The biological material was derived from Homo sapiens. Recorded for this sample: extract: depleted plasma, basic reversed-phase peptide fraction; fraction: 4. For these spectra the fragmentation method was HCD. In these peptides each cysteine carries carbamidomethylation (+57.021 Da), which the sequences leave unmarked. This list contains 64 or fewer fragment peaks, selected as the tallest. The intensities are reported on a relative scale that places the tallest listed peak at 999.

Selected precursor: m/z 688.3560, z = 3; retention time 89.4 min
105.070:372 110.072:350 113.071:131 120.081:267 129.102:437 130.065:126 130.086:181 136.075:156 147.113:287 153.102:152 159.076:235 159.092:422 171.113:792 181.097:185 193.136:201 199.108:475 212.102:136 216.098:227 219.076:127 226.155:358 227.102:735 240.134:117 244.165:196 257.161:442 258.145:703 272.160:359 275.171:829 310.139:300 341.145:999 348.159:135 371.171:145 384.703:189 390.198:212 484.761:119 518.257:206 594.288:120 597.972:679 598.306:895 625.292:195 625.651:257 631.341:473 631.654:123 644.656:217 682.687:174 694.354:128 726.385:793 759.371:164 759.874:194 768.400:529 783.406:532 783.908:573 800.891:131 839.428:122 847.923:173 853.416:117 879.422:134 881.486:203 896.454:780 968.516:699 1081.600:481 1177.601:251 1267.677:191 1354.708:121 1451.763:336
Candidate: LGTPENPSWLSLHLQDQK - 0.99
Calculated monoisotopic mass: 2062.0484 Da | Precursor error: -1.1 ppm | Intensity explained: 79% | Bonds covered: 16 of 17 | Taxon: Homo sapiens | Neutral mass: 2062.046 Da | Order taken from the database: L1-G2
Annotated peaks:
105.070 372 unassigned
110.072 350 imm H
113.071 131 unassigned
120.081 267 unassigned
129.102 437 y1-H2O
130.065 126 unassigned
130.086 181 y1-NH3
136.075 156 unassigned
147.113 287 y1
153.102 152 b2-H2O
159.076 235 GT internal
159.092 422 imm W
171.113 792 b2
181.097 185 TP-H2O internal
193.136 201 unassigned
199.108 475 TP internal
212.102 136 NP internal
216.098 227 unassigned
219.076 127 unassigned
226.155 358 unassigned
227.102 735 PE internal
240.134 117 unassigned
244.165 196 a3
257.161 442 y2-H2O
258.145 703 y2-NH3
272.160 359 b3
275.171 829 y2
310.139 300 unassigned
341.145 999 PEN internal
348.159 135 unassigned
371.171 145 PSW internal
384.703 189 y6 2+
390.198 212 y3
484.761 119 y8 2+
518.257 206 y4
594.288 120 b6-H2O
597.972 679 y15 3+
598.306 895 y15 3+ 13C
625.292 195 unassigned
625.651 257 unassigned
631.341 473 y5
631.654 123 y16 3+
644.656 217 unassigned
682.687 174 parent-NH3 3+
694.354 128 unassigned
726.385 793 y12 2+
759.371 164 unassigned
759.874 194 unassigned
768.400 529 y6
783.406 532 y13 2+
783.908 573 y13 2+ 13C
800.891 131 unassigned
839.428 122 unassigned
847.923 173 y14 2+
853.416 117 unassigned
879.422 134 unassigned
881.486 203 y7
896.454 780 y15 2+
968.516 699 y8
1081.600 481 y9
1177.601 251 unassigned
1267.677 191 y10
1354.708 121 y11
1451.763 336 y12